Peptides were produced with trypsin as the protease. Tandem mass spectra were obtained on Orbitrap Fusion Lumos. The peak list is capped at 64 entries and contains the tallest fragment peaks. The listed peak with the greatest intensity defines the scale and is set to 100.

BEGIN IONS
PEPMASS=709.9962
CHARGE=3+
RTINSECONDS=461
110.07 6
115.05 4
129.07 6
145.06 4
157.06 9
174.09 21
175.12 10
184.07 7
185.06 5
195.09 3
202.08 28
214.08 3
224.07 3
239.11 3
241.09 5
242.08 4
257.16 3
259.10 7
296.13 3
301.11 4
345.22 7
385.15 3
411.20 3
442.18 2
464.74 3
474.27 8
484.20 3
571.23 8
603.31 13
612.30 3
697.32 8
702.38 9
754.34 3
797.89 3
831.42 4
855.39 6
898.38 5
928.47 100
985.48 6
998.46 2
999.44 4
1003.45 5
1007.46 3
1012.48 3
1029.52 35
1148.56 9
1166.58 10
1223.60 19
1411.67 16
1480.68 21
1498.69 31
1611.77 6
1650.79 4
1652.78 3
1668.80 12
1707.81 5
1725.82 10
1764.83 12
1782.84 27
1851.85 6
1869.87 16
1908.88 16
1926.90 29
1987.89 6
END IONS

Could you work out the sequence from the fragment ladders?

The precursor ion at m/z 709.9962 carries charge 3+, so its neutral mass is 2126.967 Da.

y ions read from the C-terminal end; the starting point is water plus a proton (19.018):
y1 175.12: +156.10 = R
y3 345.22: +170.10 = a gap, perhaps A + V, or G + L/I
y4 474.27: +129.05 = E
y5 603.31: +129.04 = E
y6 702.38: +99.07 = V
y7 831.42: +129.04 = E
y8 928.47: +97.05 = P
y9 1029.52: +101.05 = T
y10 1166.58: +137.06 = H
y11 1223.60: +57.02 = G
y13 1411.67: +188.07 = a gap, perhaps G + M, or S + T
y14 1498.69: +87.02 = S
y15 1611.77: +113.08 = L/I
y16 1668.80: +57.03 = G
y17 1725.82: +57.02 = G
y18 1782.84: +57.02 = G
y19 1869.87: +87.03 = S
y20 1926.90: +57.03 = G
Between the last y ion and the whole peptide (MH+): 201.07 = a gap, perhaps N + S

The b series goes from the N-terminus, and its starting value is a proton (1.007):
b2 202.08: +201.07 = a gap, perhaps N + S
b3 259.10: +57.02 = G

So far the sequence reads [201.07 Da]GSGGGLS[188.07 Da]GHTPEVEE[170.10 Da]R, with masses in place of the unread parts. L = Leu or Ile.

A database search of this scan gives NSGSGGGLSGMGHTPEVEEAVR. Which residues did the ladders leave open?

NS weighs 201.075, for the gap of 201.07.
GM weighs 188.062, for the gap of 188.07.
AV weighs 170.106, for the gap of 170.10.
Its calculated mass is 2126.965 Da, and the precursor gives 2126.967.

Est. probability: 0.99
Annotated peaks: H immonium at 110.07, int. GG at 115.05, int. SG at 145.06, a2 at 174.09, y1 at 175.12, b2-H2O at 184.07, b2-NH3 at 185.06, int. GH at 195.09, b2 at 202.08, int. HT at 239.11, b3-H2O at 241.09, b3-NH3 at 242.08, y2-NH3 at 257.16, b3 at 259.10, int. GHT at 296.13, y3 at 345.22, b5-H2O at 385.15, y8++ at 464.74, y4 at 474.27, y5 at 603.31, y11++ at 612.30, y13-H2O++ at 697.32, y6 at 702.38, b17-H2O++ at 754.34, y7 at 831.42, y8 at 928.47, y21-H2O++ at 998.46, y21++ at 1007.46, y9 at 1029.52, y10-H2O at 1148.56, y10 at 1166.58, y11 at 1223.60, y13 at 1411.67, y14-H2O at 1480.68, y14 at 1498.69, y15 at 1611.77, y16-H2O at 1650.79, y16 at 1668.80, y17-H2O at 1707.81, y17 at 1725.82, y18-H2O at 1764.83, y18 at 1782.84, y19-H2O at 1851.85, y19 at 1869.87, y20-H2O at 1908.88, y20 at 1926.90